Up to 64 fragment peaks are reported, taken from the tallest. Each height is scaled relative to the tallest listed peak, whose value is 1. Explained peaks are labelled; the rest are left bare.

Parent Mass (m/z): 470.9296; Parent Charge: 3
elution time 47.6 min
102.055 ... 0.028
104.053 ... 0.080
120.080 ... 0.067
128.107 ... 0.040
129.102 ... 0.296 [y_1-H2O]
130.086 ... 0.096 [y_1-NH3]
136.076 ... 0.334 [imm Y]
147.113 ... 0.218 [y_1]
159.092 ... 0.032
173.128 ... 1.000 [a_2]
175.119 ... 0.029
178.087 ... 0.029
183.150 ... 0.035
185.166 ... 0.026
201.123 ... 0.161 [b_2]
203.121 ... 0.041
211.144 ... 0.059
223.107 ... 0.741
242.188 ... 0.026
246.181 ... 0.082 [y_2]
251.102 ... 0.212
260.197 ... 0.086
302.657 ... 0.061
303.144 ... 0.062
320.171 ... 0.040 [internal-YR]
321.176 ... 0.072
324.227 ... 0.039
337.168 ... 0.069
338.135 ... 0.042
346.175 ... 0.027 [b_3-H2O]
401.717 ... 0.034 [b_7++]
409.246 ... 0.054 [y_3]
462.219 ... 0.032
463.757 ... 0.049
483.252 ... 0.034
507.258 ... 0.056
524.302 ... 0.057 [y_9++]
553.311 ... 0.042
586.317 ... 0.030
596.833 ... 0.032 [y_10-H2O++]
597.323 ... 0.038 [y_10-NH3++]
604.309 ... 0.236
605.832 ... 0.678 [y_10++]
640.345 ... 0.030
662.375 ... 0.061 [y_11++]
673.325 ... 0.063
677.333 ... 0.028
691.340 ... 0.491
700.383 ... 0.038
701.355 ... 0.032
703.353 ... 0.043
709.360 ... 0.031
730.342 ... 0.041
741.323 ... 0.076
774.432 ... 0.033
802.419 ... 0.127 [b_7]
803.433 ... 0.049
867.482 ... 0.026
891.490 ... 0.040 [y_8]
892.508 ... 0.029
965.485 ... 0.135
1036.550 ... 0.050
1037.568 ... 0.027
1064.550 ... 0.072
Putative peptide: SLYRPGQTVYVK, 0.99
Mods: none; Explained intensity: 48%; Cleavages seen: 8 of 11; Observed mass: 1409.767 Da; Order taken from the database: P5-Q7, T8-V9
Another precursor seems to contribute: SYSPWSSK, charge 2, m/z 471.22; its peaks: b_2 (251.10), y_3 (321.18), b_3 (338.14), y_4 (507.26), y_5 (604.31), y_6 (691.34)

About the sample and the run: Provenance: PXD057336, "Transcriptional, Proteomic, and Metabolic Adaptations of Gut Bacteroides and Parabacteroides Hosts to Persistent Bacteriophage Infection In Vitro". Digestion was done with trypsin. Note that the data were acquired on Orbitrap Exploris 480 with HCD fragmentation.